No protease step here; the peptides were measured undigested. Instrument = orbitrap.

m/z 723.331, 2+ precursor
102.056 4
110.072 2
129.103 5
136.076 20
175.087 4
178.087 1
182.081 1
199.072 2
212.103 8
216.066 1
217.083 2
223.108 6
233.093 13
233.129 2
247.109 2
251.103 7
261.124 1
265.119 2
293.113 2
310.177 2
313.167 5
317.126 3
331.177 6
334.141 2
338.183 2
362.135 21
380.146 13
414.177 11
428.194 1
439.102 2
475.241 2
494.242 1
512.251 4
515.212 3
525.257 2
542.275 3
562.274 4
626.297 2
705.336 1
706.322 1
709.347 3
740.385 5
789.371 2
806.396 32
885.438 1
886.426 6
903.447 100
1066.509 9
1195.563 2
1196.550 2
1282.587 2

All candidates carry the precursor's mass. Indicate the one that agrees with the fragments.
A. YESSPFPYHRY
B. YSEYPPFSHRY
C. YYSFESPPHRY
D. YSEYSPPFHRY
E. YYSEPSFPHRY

YSEYPPFSHRY, labeled B.

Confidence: almost certain, 99%
Assignments: 903.447 [y7] | 806.396 [y6] | 362.135 [b3-H2O] | 136.076 [imm Y] | 233.093 [b2-H2O] | 380.146 [b3] | 1066.509 [y8] | 251.103 [b2] | 886.426 [y7-NH3] | 223.108 [a2] | 562.274 [y4] | 102.056 [imm E] | 709.347 [y5] | 217.083 [internal-SE] | 199.072 [internal-SE-H2O] | 265.119 [internal-EY-CO] | 1195.563 [y9] | 475.241 [y3] | 1282.587 [y10] | 233.129 [internal-YP-CO] | 293.113 [internal-EY] | 110.072 [imm H] | 338.183 [y2] | 789.371 [y6-NH3] | 885.438 [y7-H2O] | 261.124 [internal-YP] | 182.081 [y1]